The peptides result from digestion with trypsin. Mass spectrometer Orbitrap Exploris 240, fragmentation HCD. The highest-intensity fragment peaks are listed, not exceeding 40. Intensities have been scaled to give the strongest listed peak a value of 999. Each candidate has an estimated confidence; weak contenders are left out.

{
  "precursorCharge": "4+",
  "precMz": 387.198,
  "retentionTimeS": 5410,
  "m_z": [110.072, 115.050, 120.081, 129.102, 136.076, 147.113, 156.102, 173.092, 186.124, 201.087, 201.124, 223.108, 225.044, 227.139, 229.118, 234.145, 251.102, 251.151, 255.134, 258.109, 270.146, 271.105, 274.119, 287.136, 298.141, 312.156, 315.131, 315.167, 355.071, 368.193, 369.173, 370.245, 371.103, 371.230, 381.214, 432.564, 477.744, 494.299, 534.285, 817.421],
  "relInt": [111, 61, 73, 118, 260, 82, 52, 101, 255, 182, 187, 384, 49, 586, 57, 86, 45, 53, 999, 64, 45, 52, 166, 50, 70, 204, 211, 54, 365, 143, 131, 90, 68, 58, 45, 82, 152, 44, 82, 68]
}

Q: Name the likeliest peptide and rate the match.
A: SYDLLHADHLFSK (prob. 99%)

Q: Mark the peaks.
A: 110.072 = immonium H; 120.081 = immonium F; 129.102 = y1-H2O; 136.076 = immonium Y; 147.113 = y1; 223.108 = a2; 234.145 = y2; 251.102 = b2; 381.214 = y3; 432.564 = y11(3+); 477.744 = y8(2+); 494.299 = y4; 534.285 = y9(2+); 817.421 = y7

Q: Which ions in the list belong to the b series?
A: b2.

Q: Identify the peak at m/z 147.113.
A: Peak m/z 147.113 -> y1: the last residue (K), charge 1+.